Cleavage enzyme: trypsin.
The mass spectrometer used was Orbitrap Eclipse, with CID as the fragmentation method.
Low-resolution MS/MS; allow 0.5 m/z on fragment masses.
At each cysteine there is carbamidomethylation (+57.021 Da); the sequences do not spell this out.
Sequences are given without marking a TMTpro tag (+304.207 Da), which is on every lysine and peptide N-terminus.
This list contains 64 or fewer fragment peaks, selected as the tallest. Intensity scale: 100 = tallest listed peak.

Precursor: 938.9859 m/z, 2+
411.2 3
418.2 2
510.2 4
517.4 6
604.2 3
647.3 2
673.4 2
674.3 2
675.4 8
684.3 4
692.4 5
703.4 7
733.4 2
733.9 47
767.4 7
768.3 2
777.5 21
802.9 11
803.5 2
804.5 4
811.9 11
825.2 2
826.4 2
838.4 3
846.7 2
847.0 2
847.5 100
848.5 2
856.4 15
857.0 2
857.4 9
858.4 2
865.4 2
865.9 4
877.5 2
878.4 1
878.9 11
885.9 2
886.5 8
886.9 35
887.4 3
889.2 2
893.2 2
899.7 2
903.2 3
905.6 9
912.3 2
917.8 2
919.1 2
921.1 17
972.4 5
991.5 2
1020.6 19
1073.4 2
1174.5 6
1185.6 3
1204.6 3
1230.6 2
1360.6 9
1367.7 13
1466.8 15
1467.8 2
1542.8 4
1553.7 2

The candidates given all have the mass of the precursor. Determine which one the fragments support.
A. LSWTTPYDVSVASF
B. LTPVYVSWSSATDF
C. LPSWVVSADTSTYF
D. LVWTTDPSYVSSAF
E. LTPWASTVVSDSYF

Result: D, LVWTTDPSYVSSAF. Counting the matched b and y ions gives 6 for A, 2 for B, 7 for C, 18 for D and 3 for E.

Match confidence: confident
Annotated peaks:
411.2 → y(4)
510.2 → y(5)
517.4 → b(2)
673.4 → y(6)
675.4 → a(3)
703.4 → b(3)
804.5 → b(4)
857.4 → y(8)
858.4 → y(8) isotope
877.5 → a(5)
905.6 → b(5)
972.4 → y(9)
1020.6 → b(6)
1174.5 → y(11)
1204.6 → b(8)
1360.6 → y(12)
1367.7 → b(9)
1466.8 → b(10)
1467.8 → b(10) isotope
1553.7 → b(11)